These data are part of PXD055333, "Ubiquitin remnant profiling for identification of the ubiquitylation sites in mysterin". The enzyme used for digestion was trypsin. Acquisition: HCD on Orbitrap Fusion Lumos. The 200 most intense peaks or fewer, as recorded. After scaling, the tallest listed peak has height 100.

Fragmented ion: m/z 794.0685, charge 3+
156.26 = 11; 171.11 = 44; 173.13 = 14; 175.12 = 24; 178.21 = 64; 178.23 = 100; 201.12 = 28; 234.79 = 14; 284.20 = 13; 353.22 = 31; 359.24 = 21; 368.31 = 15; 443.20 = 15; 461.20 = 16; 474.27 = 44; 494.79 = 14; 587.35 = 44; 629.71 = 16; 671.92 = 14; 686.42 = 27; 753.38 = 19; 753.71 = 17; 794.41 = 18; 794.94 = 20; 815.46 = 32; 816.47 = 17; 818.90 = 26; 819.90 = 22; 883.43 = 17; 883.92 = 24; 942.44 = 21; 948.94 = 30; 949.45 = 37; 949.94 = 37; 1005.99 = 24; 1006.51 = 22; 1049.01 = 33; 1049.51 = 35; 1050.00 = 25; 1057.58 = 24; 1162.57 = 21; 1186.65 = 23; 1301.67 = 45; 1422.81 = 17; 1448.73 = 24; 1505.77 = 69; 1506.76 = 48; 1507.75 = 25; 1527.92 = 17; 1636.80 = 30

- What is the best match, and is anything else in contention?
  AVISLMEMGFDEK(+114.04)EVIDALR (99%)

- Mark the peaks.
  175.12 y1, 359.24 y3, 474.27 y4, 587.35 y5, 686.42 y6, 815.46 y7, 1057.58 y8, 1186.65 y9, 1301.67 y10, 1448.73 y11, 1505.77 y12, 753.38 y12++, 1636.80 y13, 818.90 y13++, 883.43 y14++, 948.94 y15++, 1049.01 y17++, 171.11 b2, 284.20 b3, 353.22 b4-H2O, 173.13 internal-IS-CO, 201.12 internal-IS, 461.20 internal-SLME, 949.45 y15++ isotope, 949.94 y15++ 2nd isotope, 1049.51 y17++ isotope, 1506.76 y12 isotope

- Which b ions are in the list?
  b2 and b3.

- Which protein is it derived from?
  Ubiquitin-associated domain-containing protein 1 (UBAC1, Q9BSL1), residues 293 to 312.

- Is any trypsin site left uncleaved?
  No.

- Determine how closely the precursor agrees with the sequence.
  The m/z should be 794.0677 in theory, so the error is +0.9 ppm.